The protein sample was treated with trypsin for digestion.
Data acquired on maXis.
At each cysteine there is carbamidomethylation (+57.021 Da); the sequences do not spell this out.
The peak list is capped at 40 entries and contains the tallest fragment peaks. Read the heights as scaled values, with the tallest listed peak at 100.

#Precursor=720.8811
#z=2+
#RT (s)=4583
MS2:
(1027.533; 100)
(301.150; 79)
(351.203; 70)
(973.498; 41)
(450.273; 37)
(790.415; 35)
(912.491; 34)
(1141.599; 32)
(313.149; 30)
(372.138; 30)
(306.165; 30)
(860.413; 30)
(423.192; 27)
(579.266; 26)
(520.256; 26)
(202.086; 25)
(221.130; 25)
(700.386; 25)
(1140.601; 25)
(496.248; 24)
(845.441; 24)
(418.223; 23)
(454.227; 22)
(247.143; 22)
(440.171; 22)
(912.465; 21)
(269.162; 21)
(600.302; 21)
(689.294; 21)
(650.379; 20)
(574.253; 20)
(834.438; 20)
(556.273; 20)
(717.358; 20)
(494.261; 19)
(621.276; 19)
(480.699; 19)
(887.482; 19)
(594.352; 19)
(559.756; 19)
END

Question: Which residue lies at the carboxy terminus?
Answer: K = lysine.

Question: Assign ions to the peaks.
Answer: 1027.533 = y9, 301.150 = b3, 351.203 = y3, 973.498 = b9-H2O, 450.273 = y4, 912.491 = y8, 1141.599 = y10 isotope, 202.086 = b2, 1140.601 = y10, 600.302 = b6

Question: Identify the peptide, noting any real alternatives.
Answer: SNVIDAMLFVFGK
Conf.: 0.99

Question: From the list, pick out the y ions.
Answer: y3, y4, y8, y9 and y10.

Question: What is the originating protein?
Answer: Structural maintenance of chromosomes protein 4 (SMC4, Q9FJL0), residues 62 to 74 (other genes whose proteins hold it: 2).

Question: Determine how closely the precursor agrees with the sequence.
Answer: Calculated m/z: 720.8814; error: -0.4 ppm.

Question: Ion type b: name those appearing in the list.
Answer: b2, b3 and b6.